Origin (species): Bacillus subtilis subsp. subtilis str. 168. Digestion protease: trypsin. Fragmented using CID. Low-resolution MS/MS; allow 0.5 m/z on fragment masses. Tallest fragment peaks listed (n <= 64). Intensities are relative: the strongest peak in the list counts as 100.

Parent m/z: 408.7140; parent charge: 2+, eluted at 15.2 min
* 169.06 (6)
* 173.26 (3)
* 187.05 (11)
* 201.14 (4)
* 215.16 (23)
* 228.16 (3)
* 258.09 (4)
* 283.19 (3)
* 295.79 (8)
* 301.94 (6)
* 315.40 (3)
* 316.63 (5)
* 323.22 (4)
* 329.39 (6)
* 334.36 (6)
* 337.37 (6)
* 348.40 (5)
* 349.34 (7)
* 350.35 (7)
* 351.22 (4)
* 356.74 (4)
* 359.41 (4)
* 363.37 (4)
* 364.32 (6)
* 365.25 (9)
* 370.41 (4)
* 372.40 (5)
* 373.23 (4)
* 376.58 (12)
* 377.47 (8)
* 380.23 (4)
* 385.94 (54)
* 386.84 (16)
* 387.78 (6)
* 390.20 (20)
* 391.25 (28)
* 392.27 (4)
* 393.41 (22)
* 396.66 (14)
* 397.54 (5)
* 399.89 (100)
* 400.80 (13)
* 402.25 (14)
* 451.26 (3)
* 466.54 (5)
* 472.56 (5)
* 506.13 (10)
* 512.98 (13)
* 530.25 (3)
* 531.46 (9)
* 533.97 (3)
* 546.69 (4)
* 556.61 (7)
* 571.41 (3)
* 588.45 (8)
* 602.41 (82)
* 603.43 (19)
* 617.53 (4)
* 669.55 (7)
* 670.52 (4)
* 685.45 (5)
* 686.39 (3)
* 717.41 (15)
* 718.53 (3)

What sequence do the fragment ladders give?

With m/z 408.7140 and charge 2+, the precursor has a neutral mass of 815.413 Da.

y series, C-terminal residue first, counted from water plus a proton (19.018):
y(n) 402.25: +383.23 = an unresolved gap
y(n) 531.46: +129.21 = E
y(n) 602.41: +70.95 = A
y(n) 717.41: +115.00 = D
Spacing between the final y ion and MH+: 99.01 = V

b ions: N-terminus first, starting mass one proton (1.007):
b2 215.16: +214.15 = a gap (could be D + V, or L/I + T, in either order)
b(n) 571.41: +356.25 = an unresolved gap
b(n) 685.45: +114.04 = N
From the last b ion up to MH+ less water: 112.96 = L/I

The complement of y 402.25 lies 156.23 from b 571.41: R

The peptide in the match is VDAERNL, at 815.414 Da by calculation. Note that the steps do not separate L from I.

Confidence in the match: 0.99
Ions assigned: 187.05 = a2, 215.16 = b2, 228.16 = y2-18, 399.89 = precursor-18(2+), 402.25 = y3, 531.46 = y4, 571.41 = b5, 602.41 = y5, 603.43 = y5 M+1, 685.45 = b6, 717.41 = y6, 718.53 = y6 M+1